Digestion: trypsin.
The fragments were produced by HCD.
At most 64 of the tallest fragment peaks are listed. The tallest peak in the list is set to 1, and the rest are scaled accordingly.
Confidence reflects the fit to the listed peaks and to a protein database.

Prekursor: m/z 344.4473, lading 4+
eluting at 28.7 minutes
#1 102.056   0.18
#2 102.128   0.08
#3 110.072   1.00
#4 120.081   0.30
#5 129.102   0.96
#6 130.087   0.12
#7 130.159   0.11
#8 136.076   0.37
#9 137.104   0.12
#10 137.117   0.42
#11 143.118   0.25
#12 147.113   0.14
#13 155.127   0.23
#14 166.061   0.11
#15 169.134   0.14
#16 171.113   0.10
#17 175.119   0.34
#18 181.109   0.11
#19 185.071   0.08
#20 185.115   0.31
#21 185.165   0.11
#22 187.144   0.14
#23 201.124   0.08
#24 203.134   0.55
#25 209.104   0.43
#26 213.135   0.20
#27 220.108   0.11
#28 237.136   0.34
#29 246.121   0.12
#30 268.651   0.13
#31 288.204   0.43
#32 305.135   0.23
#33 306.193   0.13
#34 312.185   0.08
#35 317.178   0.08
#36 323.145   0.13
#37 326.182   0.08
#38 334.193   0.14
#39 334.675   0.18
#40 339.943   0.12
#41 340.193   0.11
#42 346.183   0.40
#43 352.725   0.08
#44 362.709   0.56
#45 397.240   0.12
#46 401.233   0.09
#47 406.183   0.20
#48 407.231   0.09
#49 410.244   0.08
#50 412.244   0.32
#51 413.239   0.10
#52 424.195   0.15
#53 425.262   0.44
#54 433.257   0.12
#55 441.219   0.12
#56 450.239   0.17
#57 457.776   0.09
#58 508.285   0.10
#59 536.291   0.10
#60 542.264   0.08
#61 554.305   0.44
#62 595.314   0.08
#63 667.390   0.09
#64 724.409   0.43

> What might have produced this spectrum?
1. HANTKVGLEHLR, probability 99%

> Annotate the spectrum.
immonium E (102.056), immonium H (110.072), int. GL-CO (143.118), int. GL (171.113), y(1) (175.119), a(2) (181.109), b(2) (209.104), y(3)^2 (213.135), y(4)-H2O^2 (268.651), y(2) (288.204), b(3)-H2O (305.135), b(6)-H2O^2 (317.178), b(3) (323.145), b(6)^2 (326.182), precursor-H2O^4 (339.943), precursor-NH3^4 (340.193), b(7)-NH3^2 (346.183), y(6)^2 (362.709), b(4)-H2O (406.183), y(7)^2 (412.244), y(11)^3 (413.239), b(4) (424.195), y(3) (425.262), y(4)-H2O (536.291), y(4) (554.305), y(5) (667.390), y(6) (724.409)

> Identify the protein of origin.
Collagen alpha-3(VI) chain (COL6A3, P12111), residues 1716 to 1727.

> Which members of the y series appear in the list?
y1, y2, y3, y4, y5, y6, y7 and y11.

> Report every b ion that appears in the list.
b2, b3, b4 and b6.